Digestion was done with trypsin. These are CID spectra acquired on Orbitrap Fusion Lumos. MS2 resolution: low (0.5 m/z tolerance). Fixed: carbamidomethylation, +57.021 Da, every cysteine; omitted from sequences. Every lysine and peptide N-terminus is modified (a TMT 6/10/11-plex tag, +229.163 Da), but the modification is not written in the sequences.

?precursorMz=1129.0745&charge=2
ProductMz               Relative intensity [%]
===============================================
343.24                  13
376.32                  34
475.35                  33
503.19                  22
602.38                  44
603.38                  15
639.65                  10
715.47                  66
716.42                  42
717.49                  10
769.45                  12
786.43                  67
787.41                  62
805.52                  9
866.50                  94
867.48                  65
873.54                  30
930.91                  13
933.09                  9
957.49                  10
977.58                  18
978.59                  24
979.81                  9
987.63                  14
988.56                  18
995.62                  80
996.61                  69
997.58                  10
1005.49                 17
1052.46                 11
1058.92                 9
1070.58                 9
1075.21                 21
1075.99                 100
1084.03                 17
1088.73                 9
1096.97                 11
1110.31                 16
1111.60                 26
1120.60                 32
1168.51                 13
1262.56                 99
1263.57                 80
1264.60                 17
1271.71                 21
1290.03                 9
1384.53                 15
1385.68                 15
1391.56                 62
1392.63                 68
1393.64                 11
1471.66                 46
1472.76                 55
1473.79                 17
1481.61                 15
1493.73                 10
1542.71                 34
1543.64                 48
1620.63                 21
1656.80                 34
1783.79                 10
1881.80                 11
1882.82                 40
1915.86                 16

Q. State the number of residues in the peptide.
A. Residues: 15.

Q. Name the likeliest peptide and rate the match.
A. LCVLASNCDEPMYVK
How sure: 99%

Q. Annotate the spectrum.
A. [(343.24, "b1"), (376.32, "y1"), (475.35, "y2"), (503.19, "b2"), (602.38, "b3"), (603.38, "b3 isotope"), (715.47, "b4"), (769.45, "y4"), (786.43, "b5"), (866.50, "y5"), (867.48, "y5 isotope"), (873.54, "b6"), (977.58, "y6-H2O"), (978.59, "y6-NH3"), (987.63, "b7"), (995.62, "y6"), (1262.56, "b9"), (1263.57, "b9 isotope"), (1384.53, "y9"), (1385.68, "y9 isotope"), (1391.56, "b10"), (1392.63, "b10 isotope"), (1471.66, "y10"), (1542.71, "y11"), (1881.80, "b14")]

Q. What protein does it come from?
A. Small ribosomal subunit protein eS12 (RPS12, P25398), residues 49 to 63.